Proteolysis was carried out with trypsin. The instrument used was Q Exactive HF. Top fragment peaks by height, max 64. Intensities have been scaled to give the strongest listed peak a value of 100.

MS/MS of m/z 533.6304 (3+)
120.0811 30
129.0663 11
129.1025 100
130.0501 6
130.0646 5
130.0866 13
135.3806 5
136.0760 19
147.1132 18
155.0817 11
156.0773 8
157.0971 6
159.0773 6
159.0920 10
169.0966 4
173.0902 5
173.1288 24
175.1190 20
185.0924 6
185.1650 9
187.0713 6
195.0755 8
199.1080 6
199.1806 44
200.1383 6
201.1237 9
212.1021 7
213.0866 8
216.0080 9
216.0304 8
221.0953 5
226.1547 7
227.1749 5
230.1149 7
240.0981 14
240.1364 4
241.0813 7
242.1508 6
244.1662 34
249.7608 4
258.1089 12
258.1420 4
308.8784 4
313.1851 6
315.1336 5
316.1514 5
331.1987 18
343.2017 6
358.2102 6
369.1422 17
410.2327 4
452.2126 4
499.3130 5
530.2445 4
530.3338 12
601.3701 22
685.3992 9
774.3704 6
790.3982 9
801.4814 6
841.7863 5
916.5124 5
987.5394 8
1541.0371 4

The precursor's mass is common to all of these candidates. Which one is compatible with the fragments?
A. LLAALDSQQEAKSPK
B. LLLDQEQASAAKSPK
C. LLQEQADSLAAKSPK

Answer C: LLQEQADSLAAKSPK.

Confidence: 99%
Peak identities: 147.1132 y1, 244.1662 y2, 331.1987 y3, 530.3338 y5, 601.3701 y6, 801.4814 y8, 916.5124 y9, 987.5394 y10, 227.1749 b2, 129.1025 y1-H2O, 130.0866 y1-NH3, 226.1547 y2-H2O, 313.1851 y3-H2O, 157.0971 y3-H2O++, 199.1806 a2, 316.1514 internal-DSL, 358.2102 internal-AAKS